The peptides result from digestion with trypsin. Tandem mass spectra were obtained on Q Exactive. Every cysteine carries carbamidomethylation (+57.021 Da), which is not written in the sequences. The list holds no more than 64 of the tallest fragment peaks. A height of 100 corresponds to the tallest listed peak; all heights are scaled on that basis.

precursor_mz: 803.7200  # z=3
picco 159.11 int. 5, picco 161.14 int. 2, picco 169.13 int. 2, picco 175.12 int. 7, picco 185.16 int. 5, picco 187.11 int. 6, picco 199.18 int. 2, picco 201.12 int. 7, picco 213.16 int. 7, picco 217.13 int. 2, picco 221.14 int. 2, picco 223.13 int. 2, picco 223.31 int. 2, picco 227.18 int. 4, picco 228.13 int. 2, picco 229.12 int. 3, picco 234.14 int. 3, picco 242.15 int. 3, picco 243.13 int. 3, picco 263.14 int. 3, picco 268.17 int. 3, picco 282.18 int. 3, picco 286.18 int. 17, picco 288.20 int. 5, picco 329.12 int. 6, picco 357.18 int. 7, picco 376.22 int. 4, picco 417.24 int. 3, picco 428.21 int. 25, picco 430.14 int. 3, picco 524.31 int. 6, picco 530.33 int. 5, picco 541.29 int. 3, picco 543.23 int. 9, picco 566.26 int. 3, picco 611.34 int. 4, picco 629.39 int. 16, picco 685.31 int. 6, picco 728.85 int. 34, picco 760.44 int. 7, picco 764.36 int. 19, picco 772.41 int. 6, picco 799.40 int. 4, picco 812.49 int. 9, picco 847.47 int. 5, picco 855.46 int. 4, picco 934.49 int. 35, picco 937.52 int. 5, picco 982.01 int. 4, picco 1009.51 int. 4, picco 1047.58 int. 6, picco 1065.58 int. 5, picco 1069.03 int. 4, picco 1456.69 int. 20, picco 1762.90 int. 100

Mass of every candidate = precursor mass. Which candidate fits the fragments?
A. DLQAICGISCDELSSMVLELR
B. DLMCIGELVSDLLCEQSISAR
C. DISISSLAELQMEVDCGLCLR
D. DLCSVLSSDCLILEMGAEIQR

Choice A (DLQAICGISCDELSSMVLELR). The matched b and y ions number 13 for A, 2 for B, 3 for C and 2 for D.

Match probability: 0.99
Peak assignments:
175.12,y1
288.20,y2
417.24,y3
530.33,y4
629.39,y5
760.44,y6
847.47,y7
934.49,y8
1047.58,y9
229.12,b2
357.18,b3
428.21,b4
541.29,b5
201.12,a2